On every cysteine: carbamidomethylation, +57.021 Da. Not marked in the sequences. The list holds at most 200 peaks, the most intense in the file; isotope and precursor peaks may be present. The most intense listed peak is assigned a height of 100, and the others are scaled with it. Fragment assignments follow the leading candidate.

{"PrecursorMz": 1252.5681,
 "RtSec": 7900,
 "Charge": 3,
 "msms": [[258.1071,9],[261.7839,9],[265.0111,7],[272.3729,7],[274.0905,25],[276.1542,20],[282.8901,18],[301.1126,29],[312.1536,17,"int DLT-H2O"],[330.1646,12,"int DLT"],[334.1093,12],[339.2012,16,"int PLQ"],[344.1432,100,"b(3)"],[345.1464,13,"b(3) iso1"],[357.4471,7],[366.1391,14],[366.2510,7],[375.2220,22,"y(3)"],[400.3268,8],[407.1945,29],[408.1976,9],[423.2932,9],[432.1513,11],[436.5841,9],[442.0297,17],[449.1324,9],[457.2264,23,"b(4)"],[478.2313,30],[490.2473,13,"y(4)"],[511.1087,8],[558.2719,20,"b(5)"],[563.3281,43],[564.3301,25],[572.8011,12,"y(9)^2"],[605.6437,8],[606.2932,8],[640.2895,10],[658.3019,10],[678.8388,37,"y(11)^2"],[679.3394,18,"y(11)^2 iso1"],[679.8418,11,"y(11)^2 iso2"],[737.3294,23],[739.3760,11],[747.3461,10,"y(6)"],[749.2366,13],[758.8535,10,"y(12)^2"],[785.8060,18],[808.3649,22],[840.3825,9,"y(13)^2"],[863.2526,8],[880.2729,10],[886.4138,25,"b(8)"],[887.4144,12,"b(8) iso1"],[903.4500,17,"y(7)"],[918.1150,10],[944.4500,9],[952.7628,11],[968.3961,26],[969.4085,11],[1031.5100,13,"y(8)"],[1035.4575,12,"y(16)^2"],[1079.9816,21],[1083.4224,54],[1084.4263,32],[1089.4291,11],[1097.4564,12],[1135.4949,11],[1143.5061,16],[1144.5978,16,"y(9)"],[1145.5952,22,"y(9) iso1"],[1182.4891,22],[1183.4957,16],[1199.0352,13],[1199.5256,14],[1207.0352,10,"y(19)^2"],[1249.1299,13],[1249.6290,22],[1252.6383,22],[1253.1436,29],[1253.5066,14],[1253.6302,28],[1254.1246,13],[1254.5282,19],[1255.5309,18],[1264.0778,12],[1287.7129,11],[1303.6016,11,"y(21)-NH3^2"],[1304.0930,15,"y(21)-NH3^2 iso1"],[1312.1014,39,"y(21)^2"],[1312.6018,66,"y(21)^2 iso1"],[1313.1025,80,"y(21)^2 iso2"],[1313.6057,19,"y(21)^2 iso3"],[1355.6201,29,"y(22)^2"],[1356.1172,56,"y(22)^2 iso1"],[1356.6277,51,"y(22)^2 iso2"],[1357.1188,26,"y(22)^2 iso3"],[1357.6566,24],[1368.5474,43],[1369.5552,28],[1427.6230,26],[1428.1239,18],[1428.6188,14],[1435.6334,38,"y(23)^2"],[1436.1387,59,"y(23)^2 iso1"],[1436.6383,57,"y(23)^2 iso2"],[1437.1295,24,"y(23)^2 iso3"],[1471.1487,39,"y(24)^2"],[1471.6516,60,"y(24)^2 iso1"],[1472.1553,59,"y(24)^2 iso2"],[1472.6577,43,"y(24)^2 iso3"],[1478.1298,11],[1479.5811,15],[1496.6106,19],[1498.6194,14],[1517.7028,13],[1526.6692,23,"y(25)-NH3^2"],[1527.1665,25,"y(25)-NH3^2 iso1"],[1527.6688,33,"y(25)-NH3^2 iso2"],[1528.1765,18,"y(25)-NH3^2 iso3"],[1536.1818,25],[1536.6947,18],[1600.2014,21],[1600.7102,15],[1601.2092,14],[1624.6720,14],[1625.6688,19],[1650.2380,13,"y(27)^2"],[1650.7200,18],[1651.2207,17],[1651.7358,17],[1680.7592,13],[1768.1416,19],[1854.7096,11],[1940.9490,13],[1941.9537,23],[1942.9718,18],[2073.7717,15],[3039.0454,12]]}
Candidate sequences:
  DLDLTEQACSPLQQSFNEYCPDIQRQEDEVK (prob. 0.99)
Mods: only the fixed ones; Formula: C157H243N43O60S2; Theoretical neutral mass: 3754.6727 Da; Share of listed intensity explained: 47%; Cleavages seen: 18 of 30; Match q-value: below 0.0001; Protein's organism: Sparus aurata; Precursor neutral mass: 3754.682 Da; Residues the ladder does not order: D1-D3, E6-Q7, P11-L12, Q13-S15, F16-E18, P21-D22, Q26-E27, E29-K31
Probably mixed in: NADMSDDMQQDAVDCAMQAMEK (2+, m/z 1252.48): 276.1542 is y(2), 301.1126 is b(3), 407.1945 is y(3), 432.1513 is b(4), 478.2313 is y(4), 606.2932 is y(5), 737.3294 is y(6), 749.2366 is b(7), 808.3649 is y(7), 880.2729 is b(8), 968.3961 is y(8), 1083.4224 is y(9), 1182.4891 is y(10), 1368.5474 is y(12), 1496.6106 is y(13), 1624.6720 is y(14)

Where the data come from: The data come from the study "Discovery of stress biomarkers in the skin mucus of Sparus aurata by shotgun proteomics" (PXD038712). Species: Sparus aurata. Cleaved with trypsin. Instrument | Q Exactive.